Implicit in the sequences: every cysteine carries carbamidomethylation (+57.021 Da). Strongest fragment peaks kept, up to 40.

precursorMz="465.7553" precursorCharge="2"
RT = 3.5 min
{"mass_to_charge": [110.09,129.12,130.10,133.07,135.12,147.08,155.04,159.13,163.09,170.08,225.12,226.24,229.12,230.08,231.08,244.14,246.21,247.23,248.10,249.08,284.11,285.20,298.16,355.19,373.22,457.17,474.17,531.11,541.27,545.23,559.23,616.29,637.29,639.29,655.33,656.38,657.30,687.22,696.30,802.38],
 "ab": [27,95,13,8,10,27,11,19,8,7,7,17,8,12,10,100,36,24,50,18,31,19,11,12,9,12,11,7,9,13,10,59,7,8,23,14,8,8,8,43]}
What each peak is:
y1 +K: 147.08
y2 +P: 244.14
y3 +E: 373.22
y4 +T: 474.17
y5 +A: 545.23
y6 +A: 616.29
y7 +W: 802.38
b6: 687.22
y1-H2O: 129.12
y3-H2O: 355.19
b2-NH3: 298.16
b5-NH3: 541.27
imm. W: 159.13
Rank 1: KWAATEPK (0.99)
Formula: C43H67N11O12 | Share of listed intensity explained: 50% | Bonds covered: 7 of 7 | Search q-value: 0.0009 | Measured neutral mass: 929.496 Da

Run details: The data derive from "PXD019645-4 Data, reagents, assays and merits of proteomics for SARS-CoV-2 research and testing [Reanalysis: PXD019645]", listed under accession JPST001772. The peptides result from digestion with trypsin. Measured on Orbitrap Fusion Lumos. MS2 resolution: low (0.5 m/z tolerance).